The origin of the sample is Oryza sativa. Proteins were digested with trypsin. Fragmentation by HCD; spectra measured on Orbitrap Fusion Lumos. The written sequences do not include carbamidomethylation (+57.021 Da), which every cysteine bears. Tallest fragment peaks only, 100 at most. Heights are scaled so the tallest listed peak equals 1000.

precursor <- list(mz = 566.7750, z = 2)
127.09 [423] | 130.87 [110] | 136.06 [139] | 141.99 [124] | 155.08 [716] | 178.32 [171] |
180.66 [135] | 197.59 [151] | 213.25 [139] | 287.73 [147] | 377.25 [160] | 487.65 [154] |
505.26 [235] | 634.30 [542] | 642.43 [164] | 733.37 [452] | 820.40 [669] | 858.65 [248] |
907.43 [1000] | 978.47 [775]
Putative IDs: {"GPASSVECLGR": "very high"}
Mass error: +1.0 ppm; Matched intensity: 72%; Backbone bonds with an ion: 6 of 10; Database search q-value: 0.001; Protein match: non-specific serine/threonine protein kinase (Os03g0841800, Q0DLX0)
Peak identities: 505.26 = y4; 634.30 = y5 +E; 733.37 = y6 +V; 820.40 = y7 +S; 907.43 = y8 +S; 978.47 = y9 +A; 155.08 = b2 +GP; 127.09 = a2